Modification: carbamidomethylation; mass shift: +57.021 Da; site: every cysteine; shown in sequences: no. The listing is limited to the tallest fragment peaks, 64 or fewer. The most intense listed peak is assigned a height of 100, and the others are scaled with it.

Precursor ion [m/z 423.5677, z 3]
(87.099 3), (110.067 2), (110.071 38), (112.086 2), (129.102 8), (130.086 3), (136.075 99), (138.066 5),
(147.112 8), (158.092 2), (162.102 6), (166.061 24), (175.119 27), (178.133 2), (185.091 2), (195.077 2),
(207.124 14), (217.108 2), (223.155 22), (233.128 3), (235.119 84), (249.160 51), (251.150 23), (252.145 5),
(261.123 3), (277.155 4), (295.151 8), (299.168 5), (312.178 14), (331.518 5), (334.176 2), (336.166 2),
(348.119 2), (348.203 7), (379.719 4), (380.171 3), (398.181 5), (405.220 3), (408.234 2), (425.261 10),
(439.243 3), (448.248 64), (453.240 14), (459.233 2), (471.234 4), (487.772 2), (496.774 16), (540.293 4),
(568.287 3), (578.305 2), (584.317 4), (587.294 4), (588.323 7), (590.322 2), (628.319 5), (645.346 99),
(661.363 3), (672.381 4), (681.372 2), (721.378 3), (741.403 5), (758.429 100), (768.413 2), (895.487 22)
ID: IYPHLGYIHR
Confidence: high
Modifications: none
Elemental formula: C61H89N17O13
Monoisotopic mass: 1267.6826 Da
Explained intensity: 86%
Cleavages seen: 9 of 9
Residues whose order the peaks leave open: none
Matched peaks: 110.071 (imm H); 112.086 (imm R-17); 136.075 (imm Y); 158.092 (y1-17); 175.119 (y1); 207.124 (int(PH-28)); 223.155 (int(HL-28)); 233.128 (int(YP-28)); 235.119 (int(PH)); 249.160 (a2); 251.150 (int(HL)); 261.123 (int(YP)); 277.155 (b2); 295.151 (y2-17); 299.168 (y7^3); 312.178 (y2); 331.518 (y8^3); 334.176 (int(LGY)); 348.203 (int(PHL)); 379.719 (y6^2); 398.181 (int(YPH)); 408.234 (y3-17); 425.261 (y3); 448.248 (y7^2); 471.234 (int(HLGY)); 496.774 (y8^2); 568.287 (int(PHLGY)); 578.305 (y9^2); 588.323 (y4); 628.319 (y5-17); 645.346 (y5); 681.372 (b6); 741.403 (y6-17); 758.429 (y6); 895.487 (y7)

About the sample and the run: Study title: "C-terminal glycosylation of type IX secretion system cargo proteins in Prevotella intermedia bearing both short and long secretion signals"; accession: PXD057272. Origin (species): Prevotella intermedia ATCC 25611 = DSM 20706. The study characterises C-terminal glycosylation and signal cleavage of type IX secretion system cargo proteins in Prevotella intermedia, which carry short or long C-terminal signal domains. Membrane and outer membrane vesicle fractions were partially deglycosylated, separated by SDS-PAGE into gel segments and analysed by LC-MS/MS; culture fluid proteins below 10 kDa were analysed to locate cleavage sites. Sample conditions: strain: ATCC 25611; medium: brain-heart infusion and tryptic soy broth with hemin, vitamin K and cysteine; time: 24 h growth. Enzyme used for proteolysis: trypsin. Instrument = Orbitrap Fusion Lumos.